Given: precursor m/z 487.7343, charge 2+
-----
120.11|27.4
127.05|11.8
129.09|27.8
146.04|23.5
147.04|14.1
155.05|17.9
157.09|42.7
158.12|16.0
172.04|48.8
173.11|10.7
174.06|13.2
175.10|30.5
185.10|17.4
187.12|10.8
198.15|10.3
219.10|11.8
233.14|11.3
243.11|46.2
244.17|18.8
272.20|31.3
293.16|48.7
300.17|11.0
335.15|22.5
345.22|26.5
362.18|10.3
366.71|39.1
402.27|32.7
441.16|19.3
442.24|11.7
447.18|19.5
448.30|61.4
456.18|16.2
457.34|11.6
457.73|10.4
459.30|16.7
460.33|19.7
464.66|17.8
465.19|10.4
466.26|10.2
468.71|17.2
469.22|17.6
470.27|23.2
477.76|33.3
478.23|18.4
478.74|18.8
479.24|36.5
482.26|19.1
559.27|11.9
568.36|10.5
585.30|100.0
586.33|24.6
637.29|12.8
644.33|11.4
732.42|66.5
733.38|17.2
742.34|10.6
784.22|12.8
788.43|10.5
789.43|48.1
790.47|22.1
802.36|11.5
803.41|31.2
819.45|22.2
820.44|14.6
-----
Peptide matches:
  GNAFHLC(cam)R - very high
Bond coverage: 7 of 7; From protein: Pre-mRNA-processing-splicing factor 8 (PRPF8, Q6P2Q9); Cleavage: one end was not made by the enzyme; Order not shown by the fragments: none
Matched peaks: 120.11 imm F, 155.05 b2-NH3, 157.09 y1-H2O, 172.04 b2, 175.10 y1, 243.11 b3, 293.16 y4^2, 335.15 y2, 366.71 y5^2, 402.27 y6^2, 448.30 y3, 459.30 y7^2, 585.30 y4, 586.33 y4 13C, 732.42 y5, 733.38 y5 13C, 803.41 y6

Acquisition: Sample source (organism): Homo sapiens. For digestion, trypsin was used. Fragmentation: HCD; instrument: Orbitrap Fusion Lumos. Low-resolution MS/MS; allow 0.5 m/z on fragment masses.